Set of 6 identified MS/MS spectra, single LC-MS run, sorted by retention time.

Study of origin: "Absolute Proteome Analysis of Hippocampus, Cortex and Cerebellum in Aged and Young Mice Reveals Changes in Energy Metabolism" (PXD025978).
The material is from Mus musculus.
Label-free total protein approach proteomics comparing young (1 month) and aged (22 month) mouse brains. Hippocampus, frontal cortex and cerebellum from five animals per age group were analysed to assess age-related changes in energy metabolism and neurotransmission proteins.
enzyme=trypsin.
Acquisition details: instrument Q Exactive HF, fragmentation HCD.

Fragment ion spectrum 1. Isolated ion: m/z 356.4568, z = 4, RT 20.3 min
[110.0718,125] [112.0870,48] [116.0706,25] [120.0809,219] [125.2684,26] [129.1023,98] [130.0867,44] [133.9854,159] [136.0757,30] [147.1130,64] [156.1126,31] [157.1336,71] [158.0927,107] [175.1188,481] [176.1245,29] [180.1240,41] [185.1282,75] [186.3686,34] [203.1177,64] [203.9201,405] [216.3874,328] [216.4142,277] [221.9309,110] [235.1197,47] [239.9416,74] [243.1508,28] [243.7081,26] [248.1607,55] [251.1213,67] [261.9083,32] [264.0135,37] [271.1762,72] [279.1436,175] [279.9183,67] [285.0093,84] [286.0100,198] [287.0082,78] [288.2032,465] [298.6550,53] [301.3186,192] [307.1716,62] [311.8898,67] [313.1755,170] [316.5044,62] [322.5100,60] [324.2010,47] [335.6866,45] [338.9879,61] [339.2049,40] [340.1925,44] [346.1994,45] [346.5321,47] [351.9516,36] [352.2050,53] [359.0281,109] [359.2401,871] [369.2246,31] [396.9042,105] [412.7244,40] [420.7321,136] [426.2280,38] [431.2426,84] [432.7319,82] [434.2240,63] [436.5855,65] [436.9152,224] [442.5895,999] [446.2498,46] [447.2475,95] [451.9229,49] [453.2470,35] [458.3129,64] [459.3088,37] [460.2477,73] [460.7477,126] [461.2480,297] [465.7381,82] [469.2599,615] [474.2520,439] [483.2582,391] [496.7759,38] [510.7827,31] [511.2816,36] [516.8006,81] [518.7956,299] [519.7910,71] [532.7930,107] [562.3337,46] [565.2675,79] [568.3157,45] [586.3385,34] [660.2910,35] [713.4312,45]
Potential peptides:
1. PHRYRPGTVALR	confident, 99%
Molecular formula: C63H103N23O15; Share of listed intensity explained: 43%; Residues the ladder does not order: Y4-R5, P6-G7
Assigned peaks: {"442.5895": "y11+++", "359.2401": "y3", "175.1188": "y1", "288.2032": "y2", "474.2520": "b8-H2O++", "483.2582": "b8++", "110.0718": "immonium H", "532.7930": "b9++", "158.0927": "y1-NH3", "396.9042": "y10+++", "432.7319": "b7++", "516.8006": "y9++", "185.1282": "internal AL", "271.1762": "y2-NH3", "157.1336": "internal AL-CO", "458.3129": "y4", "322.5100": "b8+++", "352.2050": "p-NH3++++", "112.0870": "immonium R-NH3", "235.1197": "b2", "568.3157": "b10++", "713.4312": "y7", "180.1240": "y3++", "351.9516": "p-H2O++++", "586.3385": "y10-NH3++", "136.0757": "immonium Y", "176.1245": "y1 isotope"}

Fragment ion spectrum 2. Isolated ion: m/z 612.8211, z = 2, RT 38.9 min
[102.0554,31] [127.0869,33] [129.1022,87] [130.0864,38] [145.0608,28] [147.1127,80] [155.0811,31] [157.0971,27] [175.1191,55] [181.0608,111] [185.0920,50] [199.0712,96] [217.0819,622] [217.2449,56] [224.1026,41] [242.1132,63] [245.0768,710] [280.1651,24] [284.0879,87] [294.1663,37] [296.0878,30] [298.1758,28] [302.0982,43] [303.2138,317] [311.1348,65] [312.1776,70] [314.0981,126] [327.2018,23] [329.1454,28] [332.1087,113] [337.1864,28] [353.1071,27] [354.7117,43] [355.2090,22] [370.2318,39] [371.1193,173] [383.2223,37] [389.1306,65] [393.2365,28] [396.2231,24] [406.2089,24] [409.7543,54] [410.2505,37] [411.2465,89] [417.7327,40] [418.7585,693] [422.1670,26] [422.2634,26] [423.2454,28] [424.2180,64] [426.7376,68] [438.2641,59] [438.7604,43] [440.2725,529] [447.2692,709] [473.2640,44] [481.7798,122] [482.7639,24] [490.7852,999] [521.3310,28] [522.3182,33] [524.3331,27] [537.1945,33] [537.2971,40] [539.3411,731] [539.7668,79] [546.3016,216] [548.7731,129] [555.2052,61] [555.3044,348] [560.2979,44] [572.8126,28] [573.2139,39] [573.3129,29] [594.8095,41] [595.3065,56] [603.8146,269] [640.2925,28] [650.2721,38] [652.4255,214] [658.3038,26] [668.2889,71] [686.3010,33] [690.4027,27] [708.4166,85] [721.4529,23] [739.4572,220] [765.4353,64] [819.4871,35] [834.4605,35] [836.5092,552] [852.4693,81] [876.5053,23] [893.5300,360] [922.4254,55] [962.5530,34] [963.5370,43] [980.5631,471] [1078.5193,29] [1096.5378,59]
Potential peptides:
1. DESGPSIVHRK	confident, 99%
Molecular formula: C51H85N17O18; Share of listed intensity explained: 83%; Residues the ladder does not order: none
Assigned peaks: {"490.7852": "y9++", "539.3411": "y4", "245.0768": "b2", "447.2692": "y8++", "418.7585": "y7++", "217.0819": "a2", "836.5092": "y7", "440.2725": "y3", "980.5631": "y9", "893.5300": "y8", "555.3044": "y10++", "303.2138": "y2", "603.8146": "p-H2O++", "739.4572": "y6", "546.3016": "y10-H2O++", "652.4255": "y5", "371.1193": "b4-H2O", "314.0981": "b3-H2O", "481.7798": "y9-H2O++", "332.1087": "b3", "129.1022": "y1-H2O", "147.1127": "y1", "539.7668": "b10++", "668.2889": "b7-H2O", "389.1306": "b4", "242.1132": "internal SGP", "555.2052": "b6-H2O", "438.2641": "y8-H2O++", "922.4254": "b9", "409.7543": "y7-H2O++", "185.0920": "internal PS", "963.5370": "y9-NH3", "438.7604": "y8-NH3++", "224.1026": "internal SGP-H2O", "573.2139": "b6", "370.2318": "y6++", "130.0864": "y1-NH3", "294.1663": "internal HR", "819.4871": "y7-NH3", "962.5530": "y9-H2O", "522.3182": "y4-NH3", "127.0869": "internal GP-CO", "686.3010": "b7", "102.0554": "immonium E", "155.0811": "internal GP", "1078.5193": "b10", "423.2454": "y3-NH3", "298.1758": "internal PSI", "145.0608": "internal SG", "329.1454": "internal SGPS", "393.2365": "internal VHR", "521.3310": "y4-H2O", "690.4027": "internal PSIVHR", "157.0971": "internal PS-CO", "658.3038": "a7", "422.2634": "y3-H2O", "280.1651": "internal PSI-H2O", "876.5053": "y8-NH3", "721.4529": "y6-H2O"}

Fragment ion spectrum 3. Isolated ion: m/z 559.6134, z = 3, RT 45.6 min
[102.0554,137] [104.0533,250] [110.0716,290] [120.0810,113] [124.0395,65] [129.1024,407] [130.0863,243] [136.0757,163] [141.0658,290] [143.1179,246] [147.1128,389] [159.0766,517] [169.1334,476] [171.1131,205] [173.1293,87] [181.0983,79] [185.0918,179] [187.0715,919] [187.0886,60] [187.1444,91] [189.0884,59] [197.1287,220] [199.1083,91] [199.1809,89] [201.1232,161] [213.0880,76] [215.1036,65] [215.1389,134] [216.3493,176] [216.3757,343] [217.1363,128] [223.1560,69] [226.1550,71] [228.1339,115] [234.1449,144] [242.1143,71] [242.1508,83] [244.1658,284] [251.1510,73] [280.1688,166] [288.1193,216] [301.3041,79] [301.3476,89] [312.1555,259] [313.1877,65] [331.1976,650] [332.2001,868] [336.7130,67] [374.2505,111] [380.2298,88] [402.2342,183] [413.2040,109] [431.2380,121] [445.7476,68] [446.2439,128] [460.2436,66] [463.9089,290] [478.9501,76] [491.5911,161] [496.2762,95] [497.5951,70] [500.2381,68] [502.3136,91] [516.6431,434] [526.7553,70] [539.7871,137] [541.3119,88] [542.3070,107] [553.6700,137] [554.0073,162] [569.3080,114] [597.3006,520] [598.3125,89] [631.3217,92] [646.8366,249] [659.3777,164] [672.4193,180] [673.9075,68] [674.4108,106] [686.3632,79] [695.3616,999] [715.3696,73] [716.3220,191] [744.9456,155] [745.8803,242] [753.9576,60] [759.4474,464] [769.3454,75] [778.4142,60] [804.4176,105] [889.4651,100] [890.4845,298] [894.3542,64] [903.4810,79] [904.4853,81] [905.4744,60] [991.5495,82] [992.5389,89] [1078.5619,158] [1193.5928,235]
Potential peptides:
1. GETPVN(+0.98)STMSIGQARK	confident, 99%
Molecular formula: C68H117N21O26S; Share of listed intensity explained: 45%; From protein: Guanine nucleotide-binding protein G(I)/G(S)/G(O) subunit gamma-3 (Gng3, P63216); Residues the ladder does not order: G1-E2, A14-R15
Assigned peaks: {"695.3616": "y13++", "187.0715": "b2", "597.3006": "y11++", "159.0766": "a2", "759.4474": "y7", "129.1024": "y1-H2O", "147.1128": "y1", "890.4845": "y8", "463.9089": "y13+++", "312.1555": "internal PVN(+0.98)", "104.0533": "immonium M", "646.8366": "y12++", "130.0863": "y1-NH3", "745.8803": "y14++", "1193.5928": "y11", "288.1193": "b3", "672.4193": "y6", "280.1688": "y5++", "1078.5619": "y10", "539.7871": "y10++", "102.0554": "immonium E", "374.2505": "y3", "413.2040": "internal TPVN(+0.98)", "542.3070": "y5-NH3", "496.2762": "y9++", "502.3136": "y4", "380.2298": "y7++", "686.3632": "y13-H2O++", "769.3454": "b8-H2O", "497.5951": "y14+++", "445.7476": "y8++", "500.2381": "internal PVN(+0.98)ST", "336.7130": "y6++"}

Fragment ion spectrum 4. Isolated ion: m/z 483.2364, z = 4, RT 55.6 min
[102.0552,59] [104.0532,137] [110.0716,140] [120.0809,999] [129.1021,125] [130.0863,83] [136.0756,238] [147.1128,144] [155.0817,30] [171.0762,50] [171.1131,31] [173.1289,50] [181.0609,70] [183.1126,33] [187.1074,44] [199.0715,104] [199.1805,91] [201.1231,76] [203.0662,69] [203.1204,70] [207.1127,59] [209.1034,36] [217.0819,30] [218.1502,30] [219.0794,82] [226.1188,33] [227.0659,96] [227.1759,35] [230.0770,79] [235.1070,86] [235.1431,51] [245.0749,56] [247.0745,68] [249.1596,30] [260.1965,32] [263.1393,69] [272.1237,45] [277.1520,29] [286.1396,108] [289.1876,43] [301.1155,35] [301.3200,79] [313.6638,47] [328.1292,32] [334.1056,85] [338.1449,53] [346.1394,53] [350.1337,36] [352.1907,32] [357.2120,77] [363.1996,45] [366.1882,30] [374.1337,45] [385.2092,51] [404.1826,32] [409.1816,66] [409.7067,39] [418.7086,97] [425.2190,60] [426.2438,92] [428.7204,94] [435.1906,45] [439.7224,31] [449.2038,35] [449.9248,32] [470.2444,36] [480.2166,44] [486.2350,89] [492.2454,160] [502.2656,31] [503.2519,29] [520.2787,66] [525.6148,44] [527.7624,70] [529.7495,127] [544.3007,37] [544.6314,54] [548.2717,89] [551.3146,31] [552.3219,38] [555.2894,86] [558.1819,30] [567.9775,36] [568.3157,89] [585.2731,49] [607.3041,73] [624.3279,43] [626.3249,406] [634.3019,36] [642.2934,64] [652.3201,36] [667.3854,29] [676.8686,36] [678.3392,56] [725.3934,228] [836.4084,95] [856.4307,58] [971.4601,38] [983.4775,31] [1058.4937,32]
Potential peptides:
1. LGDVYVNDAFGTAHRAHS	confident, 99%
Molecular formula: C84H124N26O27; Share of listed intensity explained: 35%; Residues the ladder does not order: L1-G2, G11-T12, R15-S18
Assigned peaks: {"120.0809": "immonium F", "136.0756": "immonium Y", "492.2454": "y9++", "110.0716": "immonium H", "286.1396": "b3", "418.7086": "y8++", "836.4084": "y8", "548.2717": "b5", "357.2120": "a4", "607.3041": "y5", "527.7624": "y10++", "520.2787": "a5", "642.2934": "y12++", "678.3392": "y6", "385.2092": "b4", "585.2731": "y11++", "272.1237": "internal GDV", "409.7067": "y8-H2O++", "470.2444": "y4", "301.1155": "internal NDA", "171.1131": "b2", "502.2656": "internal HRAH", "983.4775": "y9"}

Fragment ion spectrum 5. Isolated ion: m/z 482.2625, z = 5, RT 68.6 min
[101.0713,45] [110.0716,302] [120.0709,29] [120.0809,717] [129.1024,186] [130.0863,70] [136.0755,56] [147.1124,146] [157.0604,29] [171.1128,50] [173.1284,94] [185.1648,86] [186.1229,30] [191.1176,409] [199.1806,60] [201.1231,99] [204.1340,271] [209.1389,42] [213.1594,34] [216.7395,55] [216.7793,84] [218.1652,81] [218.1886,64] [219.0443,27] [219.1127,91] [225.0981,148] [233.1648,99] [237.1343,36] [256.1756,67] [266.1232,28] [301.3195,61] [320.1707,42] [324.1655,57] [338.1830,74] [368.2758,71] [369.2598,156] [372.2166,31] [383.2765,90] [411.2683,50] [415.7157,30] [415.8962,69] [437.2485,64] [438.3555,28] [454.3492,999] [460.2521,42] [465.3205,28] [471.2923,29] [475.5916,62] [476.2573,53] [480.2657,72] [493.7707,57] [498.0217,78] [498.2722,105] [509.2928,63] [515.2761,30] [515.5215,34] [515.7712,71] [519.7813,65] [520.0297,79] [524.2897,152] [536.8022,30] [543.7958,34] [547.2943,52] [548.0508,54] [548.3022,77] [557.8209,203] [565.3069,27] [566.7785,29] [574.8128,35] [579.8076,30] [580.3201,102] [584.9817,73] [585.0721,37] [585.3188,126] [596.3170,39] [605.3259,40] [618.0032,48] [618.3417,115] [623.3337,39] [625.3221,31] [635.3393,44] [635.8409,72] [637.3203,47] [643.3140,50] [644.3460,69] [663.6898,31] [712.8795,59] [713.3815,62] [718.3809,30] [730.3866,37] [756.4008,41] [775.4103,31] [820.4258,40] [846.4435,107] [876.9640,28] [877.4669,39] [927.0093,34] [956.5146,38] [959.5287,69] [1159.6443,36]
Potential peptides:
1. AFLSHVISQHQSLLGNIRSDGK	confident, 99%
Molecular formula: C105H171N33O32; Share of listed intensity explained: 44%; From protein: ATP synthase F(1) complex subunit alpha, mitochondrial (Atp5f1a, Q03265); Residues the ladder does not order: A1-F2, L3-S4, S8-Q9, G15-D20
Assigned peaks: {"120.0809": "immonium F", "191.1176": "a2", "110.0716": "immonium H", "204.1340": "y2", "129.1024": "y1-H2O", "147.1124": "y1", "585.3188": "y16+++ isotope", "846.4435": "y8", "580.3201": "y11++", "219.1127": "b2", "338.1830": "internal LSH", "584.9817": "y16+++", "635.8409": "y12-NH3++", "480.2657": "y9++", "130.0863": "y1-NH3", "644.3460": "y12++", "959.5287": "y9", "437.2485": "internal LSHV", "475.5916": "y13+++", "713.3815": "y13++ isotope", "712.8795": "y13++", "324.1655": "internal SHV", "547.2943": "y15+++", "618.0032": "y17+++", "101.0713": "immonium Q", "635.3393": "y12-H2O++", "320.1707": "internal LSH-H2O", "820.4258": "y15++", "877.4669": "y16++ isotope", "730.3866": "y20+++", "1159.6443": "y11", "663.6898": "y18+++", "186.1229": "y2-H2O", "536.8022": "y10++", "876.9640": "y16++"}

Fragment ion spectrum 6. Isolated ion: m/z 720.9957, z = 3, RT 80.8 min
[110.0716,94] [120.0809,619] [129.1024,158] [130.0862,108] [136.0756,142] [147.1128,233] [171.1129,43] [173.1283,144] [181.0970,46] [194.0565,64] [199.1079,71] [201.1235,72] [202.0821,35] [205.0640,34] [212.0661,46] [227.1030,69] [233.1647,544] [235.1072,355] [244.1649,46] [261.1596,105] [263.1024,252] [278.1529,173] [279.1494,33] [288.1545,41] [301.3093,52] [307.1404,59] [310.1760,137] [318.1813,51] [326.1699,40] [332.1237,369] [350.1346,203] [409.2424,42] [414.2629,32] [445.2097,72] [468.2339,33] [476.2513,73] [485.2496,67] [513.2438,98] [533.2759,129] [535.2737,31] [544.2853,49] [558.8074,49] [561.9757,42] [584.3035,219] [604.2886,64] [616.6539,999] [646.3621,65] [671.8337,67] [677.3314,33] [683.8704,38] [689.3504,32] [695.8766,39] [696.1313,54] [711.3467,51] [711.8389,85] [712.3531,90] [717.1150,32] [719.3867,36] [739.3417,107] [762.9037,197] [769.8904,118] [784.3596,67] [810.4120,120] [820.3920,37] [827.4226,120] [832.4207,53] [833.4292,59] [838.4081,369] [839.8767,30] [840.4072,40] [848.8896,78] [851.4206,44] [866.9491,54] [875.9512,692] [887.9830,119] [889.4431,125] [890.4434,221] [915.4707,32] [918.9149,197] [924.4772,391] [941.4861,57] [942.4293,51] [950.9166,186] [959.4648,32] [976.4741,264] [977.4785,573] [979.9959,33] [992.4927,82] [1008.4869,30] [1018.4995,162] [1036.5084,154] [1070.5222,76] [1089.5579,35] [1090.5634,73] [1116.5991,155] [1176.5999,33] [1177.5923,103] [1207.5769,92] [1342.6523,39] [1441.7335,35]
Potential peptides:
1. FLGM(+15.99)ESCGIHETTFNSIMK	fairly confident, 95%
Molecular formula: C93H145N23O30S3; Share of listed intensity explained: 24%; Residues the ladder does not order: F1-L2, S6-C7, G8-I9, T12-I17
Assigned peaks: {"120.0809": "immonium F", "233.1647": "a2", "147.1128": "y1", "918.9149": "y17-CH4SO++", "950.9166": "y17++", "278.1529": "y2", "129.1024": "y1-H2O", "130.0862": "y1-NH3", "261.1596": "b2", "110.0716": "immonium H", "1207.5769": "y10", "848.8896": "y15++", "1070.5222": "y9", "784.3596": "y14++", "604.2886": "y10++", "941.4861": "y8", "318.1813": "b3", "942.4293": "b17++", "689.3504": "y12++", "839.8767": "y15-H2O++"}